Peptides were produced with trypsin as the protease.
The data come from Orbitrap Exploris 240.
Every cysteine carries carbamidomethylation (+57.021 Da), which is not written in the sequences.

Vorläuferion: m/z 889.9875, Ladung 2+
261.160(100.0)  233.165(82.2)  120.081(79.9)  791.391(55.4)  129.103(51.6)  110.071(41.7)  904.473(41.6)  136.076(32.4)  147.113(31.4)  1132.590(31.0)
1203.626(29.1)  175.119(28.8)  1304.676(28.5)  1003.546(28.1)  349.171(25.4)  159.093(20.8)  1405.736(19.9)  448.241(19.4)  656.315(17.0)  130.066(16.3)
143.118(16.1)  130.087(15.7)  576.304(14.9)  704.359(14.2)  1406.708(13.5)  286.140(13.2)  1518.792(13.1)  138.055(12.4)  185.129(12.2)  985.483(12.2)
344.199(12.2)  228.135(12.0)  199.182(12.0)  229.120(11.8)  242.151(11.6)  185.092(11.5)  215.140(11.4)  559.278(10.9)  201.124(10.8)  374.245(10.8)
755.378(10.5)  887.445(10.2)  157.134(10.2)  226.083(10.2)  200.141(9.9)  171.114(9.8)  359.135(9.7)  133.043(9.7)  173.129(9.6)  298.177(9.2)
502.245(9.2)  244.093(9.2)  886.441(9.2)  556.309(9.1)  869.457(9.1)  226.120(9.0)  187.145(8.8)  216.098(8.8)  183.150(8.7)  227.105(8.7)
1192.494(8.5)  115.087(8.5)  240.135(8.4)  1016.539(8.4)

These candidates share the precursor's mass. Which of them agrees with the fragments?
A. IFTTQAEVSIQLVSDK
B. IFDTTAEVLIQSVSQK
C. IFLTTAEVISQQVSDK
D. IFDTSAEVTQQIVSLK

(C)

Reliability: 90%
Fragment matches: y(1) (147.113), y(3) (349.171), y(4) (448.241), y(5) (576.304), y(6) (704.359), y(7) (791.391), y(8) (904.473), y(9) (1003.546), y(10) (1132.590), y(11) (1203.626), y(12) (1304.676), y(13) (1405.736), y(14) (1518.792), b(2) (261.160), b(3) (374.245), y(1)-18 (129.103), y(1)-17 (130.087), y(5)-17 (559.278), y(8)-17 (887.445), a(2) (233.165), internal IS-28 (173.129), internal LT-28 (187.145), internal QV-28 (200.141), internal IS (201.124), internal LT (215.140), internal SQ (216.098), internal QV (228.135), internal EV (229.120), Imm-F (120.081)